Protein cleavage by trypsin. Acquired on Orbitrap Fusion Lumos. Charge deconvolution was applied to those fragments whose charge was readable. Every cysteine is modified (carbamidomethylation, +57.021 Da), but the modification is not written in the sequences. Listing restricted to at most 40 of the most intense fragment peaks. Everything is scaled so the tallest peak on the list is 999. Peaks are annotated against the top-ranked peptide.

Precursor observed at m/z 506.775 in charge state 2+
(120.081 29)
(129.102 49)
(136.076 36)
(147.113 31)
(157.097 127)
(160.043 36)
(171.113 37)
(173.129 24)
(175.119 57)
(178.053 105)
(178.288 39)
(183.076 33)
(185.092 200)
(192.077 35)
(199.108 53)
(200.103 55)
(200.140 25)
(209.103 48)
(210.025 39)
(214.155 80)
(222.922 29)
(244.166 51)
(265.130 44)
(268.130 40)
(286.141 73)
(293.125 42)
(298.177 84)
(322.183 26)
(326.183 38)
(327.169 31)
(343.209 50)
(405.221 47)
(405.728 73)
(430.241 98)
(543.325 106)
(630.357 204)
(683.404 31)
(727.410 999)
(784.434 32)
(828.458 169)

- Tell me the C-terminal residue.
  Arginine, R.

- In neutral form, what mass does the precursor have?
  With 1.00728 as the proton mass, (m/z − 1.00728) × 2 = 1011.535 Da.

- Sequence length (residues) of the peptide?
  The peptide is 10 residues long.

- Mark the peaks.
  - y1, 175.119
- y3, 343.209
- y4, 430.241
- y5, 543.325
- y6, 630.357
- y7, 727.410
- y8, 828.458
- b2, 185.092
- b3, 286.141
- y3-NH3, 326.183
- y8-H2O²⁺, 405.728
- b3-H2O, 268.130
- a2, 157.097
- internal PT-CO, 171.113
- internal PT, 199.108
- internal PSL, 298.177

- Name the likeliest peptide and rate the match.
  SPTPSLSPAR
Match confidence: 99%

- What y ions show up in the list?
  y1, y3, y4, y5, y6, y7 and y8.

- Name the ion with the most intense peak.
  m/z 727.410 is y7: the last 7 residues (PSLSPAR), charge 1+.